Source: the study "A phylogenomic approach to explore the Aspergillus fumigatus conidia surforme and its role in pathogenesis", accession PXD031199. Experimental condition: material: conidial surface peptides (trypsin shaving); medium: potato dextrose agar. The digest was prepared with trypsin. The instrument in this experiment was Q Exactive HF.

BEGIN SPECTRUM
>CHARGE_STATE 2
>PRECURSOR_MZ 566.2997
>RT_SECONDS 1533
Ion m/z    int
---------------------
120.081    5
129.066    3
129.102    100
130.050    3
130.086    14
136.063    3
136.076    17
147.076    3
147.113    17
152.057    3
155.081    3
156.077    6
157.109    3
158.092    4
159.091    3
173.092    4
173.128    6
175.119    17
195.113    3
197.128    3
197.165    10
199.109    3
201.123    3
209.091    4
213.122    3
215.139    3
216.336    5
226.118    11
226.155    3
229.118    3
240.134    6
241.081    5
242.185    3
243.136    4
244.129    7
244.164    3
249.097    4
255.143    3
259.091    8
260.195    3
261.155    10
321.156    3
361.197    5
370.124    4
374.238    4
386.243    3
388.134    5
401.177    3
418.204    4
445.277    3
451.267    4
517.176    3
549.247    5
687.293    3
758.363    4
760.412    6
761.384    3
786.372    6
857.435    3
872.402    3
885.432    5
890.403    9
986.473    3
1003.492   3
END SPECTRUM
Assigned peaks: 147.113 = y(1) +K | 261.155 = y(2) +N | 374.238 = y(3) +L | 890.403 = y(7) | 1003.492 = y(8) +I | 242.185 = b(2) +KI | 758.363 = b(6) | 129.102 = y(1)-H2O | 130.086 = y(1)-NH3 | 244.129 = y(2)-NH3 | 243.136 = y(4)-H2O++ | 872.402 = y(7)-H2O | 986.473 = y(8)-NH3
Plausible peptides:
1) KIEEEELNK - 99%
PTMs: none
Theoretical neutral mass: 1130.5819 Da
Precursor error: +2.6 ppm
Matched intensity: 43%
Cleavages seen: 5 of 8
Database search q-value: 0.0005
Observed mass: 1130.585 Da
Specificity: one end was not made by the enzyme
Residues whose order the peaks leave open: none